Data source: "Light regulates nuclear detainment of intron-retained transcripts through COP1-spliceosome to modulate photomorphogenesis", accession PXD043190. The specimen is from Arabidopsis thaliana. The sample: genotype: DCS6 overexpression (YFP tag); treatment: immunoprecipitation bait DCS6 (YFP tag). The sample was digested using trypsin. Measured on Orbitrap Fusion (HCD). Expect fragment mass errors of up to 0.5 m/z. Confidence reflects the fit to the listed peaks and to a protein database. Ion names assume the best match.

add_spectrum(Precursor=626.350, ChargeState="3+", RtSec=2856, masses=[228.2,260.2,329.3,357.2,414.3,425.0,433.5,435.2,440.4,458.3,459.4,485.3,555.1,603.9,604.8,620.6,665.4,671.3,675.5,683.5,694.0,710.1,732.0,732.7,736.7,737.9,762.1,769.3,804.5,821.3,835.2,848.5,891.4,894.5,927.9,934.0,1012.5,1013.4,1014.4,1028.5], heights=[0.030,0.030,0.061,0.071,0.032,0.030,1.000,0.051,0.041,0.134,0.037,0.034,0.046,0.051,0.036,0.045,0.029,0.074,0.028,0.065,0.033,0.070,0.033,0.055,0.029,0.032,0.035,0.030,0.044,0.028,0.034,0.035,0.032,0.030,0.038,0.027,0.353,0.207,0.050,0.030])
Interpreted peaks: 329.3 (y3), 485.3 (y4), 433.5 (y8++), 603.9 (y11++), 710.1 (y13++), 671.3 (b6), 1012.5 (b9), 1013.4 (b9 13C)
Putative peptide: STNRPDILDPALVRPGR, 0.90
Mods: none | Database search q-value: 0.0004 | Order taken from the database: S1-R4, P5-D6, I7-D9, P10-V13, P15-R17